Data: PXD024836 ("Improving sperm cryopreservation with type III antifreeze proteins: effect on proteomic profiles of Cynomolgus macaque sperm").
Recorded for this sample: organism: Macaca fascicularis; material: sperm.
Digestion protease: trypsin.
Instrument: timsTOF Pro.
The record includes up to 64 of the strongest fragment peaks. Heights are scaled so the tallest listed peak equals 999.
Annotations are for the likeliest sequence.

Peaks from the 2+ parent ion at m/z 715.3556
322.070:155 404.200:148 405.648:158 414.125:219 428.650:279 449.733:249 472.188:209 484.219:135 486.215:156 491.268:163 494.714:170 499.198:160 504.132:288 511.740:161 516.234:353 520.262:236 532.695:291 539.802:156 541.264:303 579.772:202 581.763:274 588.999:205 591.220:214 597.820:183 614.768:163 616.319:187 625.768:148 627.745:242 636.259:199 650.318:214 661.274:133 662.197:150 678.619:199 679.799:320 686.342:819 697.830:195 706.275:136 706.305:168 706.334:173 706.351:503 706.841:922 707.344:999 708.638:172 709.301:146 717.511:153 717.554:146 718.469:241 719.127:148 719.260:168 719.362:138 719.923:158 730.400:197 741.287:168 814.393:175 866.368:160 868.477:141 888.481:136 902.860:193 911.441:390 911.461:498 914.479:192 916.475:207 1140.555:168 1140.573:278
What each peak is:
parent-NH3(2+) 13C: 707.344
parent-NH3(2+): 706.841
y6: 686.342
parent-H2O(2+): 706.351
y8: 911.461
y4: 516.234
b10: 1140.573
b8: 914.479
b5: 616.319
y7: 814.393
Ranked matches:
1. QAYRPQGLPEDR	90%
Elemental formula: C61H96N20O20 | Calculated mass: 1428.7110 Da | Precursor error: -10.0 ppm | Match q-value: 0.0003